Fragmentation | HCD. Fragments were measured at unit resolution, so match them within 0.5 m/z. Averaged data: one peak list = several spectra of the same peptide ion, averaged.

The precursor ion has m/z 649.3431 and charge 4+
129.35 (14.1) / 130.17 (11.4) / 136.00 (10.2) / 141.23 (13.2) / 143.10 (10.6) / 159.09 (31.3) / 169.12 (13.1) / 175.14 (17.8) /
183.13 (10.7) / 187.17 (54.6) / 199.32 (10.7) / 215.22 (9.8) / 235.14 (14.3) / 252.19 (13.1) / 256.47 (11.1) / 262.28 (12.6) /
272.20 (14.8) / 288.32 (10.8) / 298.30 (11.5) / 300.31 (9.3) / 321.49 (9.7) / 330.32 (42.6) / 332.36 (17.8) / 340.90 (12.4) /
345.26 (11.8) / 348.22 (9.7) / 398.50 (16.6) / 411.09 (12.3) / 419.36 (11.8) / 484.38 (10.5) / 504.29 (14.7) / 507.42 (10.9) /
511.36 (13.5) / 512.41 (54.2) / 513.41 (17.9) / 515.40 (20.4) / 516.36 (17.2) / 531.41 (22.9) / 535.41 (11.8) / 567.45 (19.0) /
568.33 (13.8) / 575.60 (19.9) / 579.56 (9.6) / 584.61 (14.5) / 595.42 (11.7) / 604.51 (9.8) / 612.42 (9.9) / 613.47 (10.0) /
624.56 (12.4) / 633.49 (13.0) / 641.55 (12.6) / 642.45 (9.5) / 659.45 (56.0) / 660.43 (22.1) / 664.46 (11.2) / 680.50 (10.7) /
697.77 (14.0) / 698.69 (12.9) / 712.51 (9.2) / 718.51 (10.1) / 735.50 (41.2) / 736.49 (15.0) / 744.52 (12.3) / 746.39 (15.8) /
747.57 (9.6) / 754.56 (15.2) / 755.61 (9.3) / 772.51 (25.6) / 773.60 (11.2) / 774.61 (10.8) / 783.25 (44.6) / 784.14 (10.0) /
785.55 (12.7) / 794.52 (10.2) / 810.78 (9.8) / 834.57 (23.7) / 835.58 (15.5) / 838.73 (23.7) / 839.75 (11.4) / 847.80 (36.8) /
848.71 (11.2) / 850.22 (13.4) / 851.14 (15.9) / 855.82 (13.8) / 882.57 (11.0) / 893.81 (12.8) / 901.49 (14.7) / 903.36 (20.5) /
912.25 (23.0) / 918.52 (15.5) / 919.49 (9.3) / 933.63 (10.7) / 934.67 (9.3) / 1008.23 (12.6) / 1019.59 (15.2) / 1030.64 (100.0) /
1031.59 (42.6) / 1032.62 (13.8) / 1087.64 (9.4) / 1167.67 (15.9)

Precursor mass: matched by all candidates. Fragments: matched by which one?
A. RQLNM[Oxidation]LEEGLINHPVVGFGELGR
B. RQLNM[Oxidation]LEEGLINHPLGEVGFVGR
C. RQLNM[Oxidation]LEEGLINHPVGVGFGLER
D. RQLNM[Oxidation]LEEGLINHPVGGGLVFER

Option A: RQLNM[Oxidation]LEEGLINHPVVGFGELGR.

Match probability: 0.99
Fragment annotation: 175.14 is y1; 215.22 is y2-NH3; 330.32 is b5²⁺; 345.26 is y3; 512.41 is b4; 531.41 is y5; 584.61 is y11²⁺; 641.55 is y12²⁺; 659.45 is b5; 735.50 is y7; 736.49 is y7 isotope; 754.56 is y14²⁺ or b6-H2O; 772.51 is b6; 773.60 is b6 isotope; 783.25 is y15²⁺ or b13²⁺; 834.57 is y8; 835.58 is y8 isotope; 847.80 is y16²⁺; 901.49 is b7; 912.25 is y17²⁺; 933.63 is y9; 1030.64 is y10 or b8; 1087.64 is b9; 1167.67 is y11